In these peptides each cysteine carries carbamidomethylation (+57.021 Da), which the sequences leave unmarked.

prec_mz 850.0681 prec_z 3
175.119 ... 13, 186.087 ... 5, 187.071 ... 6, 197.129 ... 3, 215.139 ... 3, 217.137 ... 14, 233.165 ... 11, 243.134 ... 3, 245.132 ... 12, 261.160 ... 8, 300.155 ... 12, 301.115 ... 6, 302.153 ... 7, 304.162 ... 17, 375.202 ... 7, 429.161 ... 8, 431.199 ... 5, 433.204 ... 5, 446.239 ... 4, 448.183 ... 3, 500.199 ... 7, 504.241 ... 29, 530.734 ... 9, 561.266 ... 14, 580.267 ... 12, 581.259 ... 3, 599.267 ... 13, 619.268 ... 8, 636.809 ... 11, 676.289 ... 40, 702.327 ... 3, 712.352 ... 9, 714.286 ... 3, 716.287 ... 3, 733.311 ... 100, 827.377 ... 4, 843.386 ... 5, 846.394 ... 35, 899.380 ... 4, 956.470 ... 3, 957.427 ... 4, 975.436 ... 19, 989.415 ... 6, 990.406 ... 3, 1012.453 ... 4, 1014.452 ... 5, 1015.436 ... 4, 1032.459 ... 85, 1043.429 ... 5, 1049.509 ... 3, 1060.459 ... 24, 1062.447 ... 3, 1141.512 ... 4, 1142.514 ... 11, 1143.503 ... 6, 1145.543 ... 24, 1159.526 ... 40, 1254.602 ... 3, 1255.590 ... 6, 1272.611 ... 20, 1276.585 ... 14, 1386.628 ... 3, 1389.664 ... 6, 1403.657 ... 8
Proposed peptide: LFNADPDTDAVIMIGEIGGDAEER
Posterior probability: 99%
Lower-ranked matches: none
Calculated monoisotopic mass: 2547.1799 Da
Share of listed intensity explained: 87%
Cleavages seen: 19 of 23
Protein: Succinate--CoA ligase [ADP-forming] subunit alpha (sucD, Q1D6I8)
Residues: 197-220
Annotation:
175.119 ... 13 [y1], 186.087 ... 5 [int. NA], 187.071 ... 6 [int. AD], 197.129 ... 3 [unknown], 215.139 ... 3 [int. EI-CO], 217.137 ... 14 [int. IM-CO], 233.165 ... 11 [a2], 243.134 ... 3 [int. EI], 245.132 ... 12 [int. IM], 261.160 ... 8 [b2], 300.155 ... 12 [int. IGE], 301.115 ... 6 [int. NAD], 302.153 ... 7 [int. MIG], 304.162 ... 17 [y2], 375.202 ... 7 [b3], 429.161 ... 8 [int. DPDT], 431.199 ... 5 [int. MIGE], 433.204 ... 5 [y3], 446.239 ... 4 [b4], 448.183 ... 3 [int. FNAD], 500.199 ... 7 [int. PDTDA], 504.241 ... 29 [y4], 530.734 ... 9 [unknown], 561.266 ... 14 [b5], 580.267 ... 12 [unknown], 581.259 ... 3 [unknown], 599.267 ... 13 [int. PDTDAV], 619.268 ... 8 [y5], 636.809 ... 11 [unknown], 676.289 ... 40 [y6], 702.327 ... 3 [unknown], 712.352 ... 9 [unknown], 714.286 ... 3 [unknown], 716.287 ... 3 [y7-NH3], 733.311 ... 100 [y7], 827.377 ... 4 [unknown], 843.386 ... 5 [unknown], 846.394 ... 35 [y8], 899.380 ... 4 [unknown], 956.470 ... 3 [unknown], 957.427 ... 4 [y9-H2O], 975.436 ... 19 [y9], 989.415 ... 6 [b9], 990.406 ... 3 [unknown], 1012.453 ... 4 [unknown], 1014.452 ... 5 [y10-H2O], 1015.436 ... 4 [y10-NH3], 1032.459 ... 85 [y10], 1043.429 ... 5 [b10-NH3], 1049.509 ... 3 [unknown], 1060.459 ... 24 [b10], 1062.447 ... 3 [unknown], 1141.512 ... 4 [b11-H2O], 1142.514 ... 11 [unknown], 1143.503 ... 6 [unknown], 1145.543 ... 24 [y11], 1159.526 ... 40 [b11], 1254.602 ... 3 [b12-H2O], 1255.590 ... 6 [b12-NH3], 1272.611 ... 20 [b12], 1276.585 ... 14 [y12], 1386.628 ... 3 [b13-NH3], 1389.664 ... 6 [y13], 1403.657 ... 8 [b13]

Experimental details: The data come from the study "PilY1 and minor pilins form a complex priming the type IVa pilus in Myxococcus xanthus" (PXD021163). The origin of the sample is Myxococcus xanthus DK 1622. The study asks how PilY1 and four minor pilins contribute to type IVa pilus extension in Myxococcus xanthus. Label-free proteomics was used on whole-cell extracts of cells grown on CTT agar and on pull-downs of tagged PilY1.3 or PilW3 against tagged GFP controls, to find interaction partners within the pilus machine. Sample conditions: strain: DK1622 derivative. Protease used: trypsin. Source instrument: Q Exactive.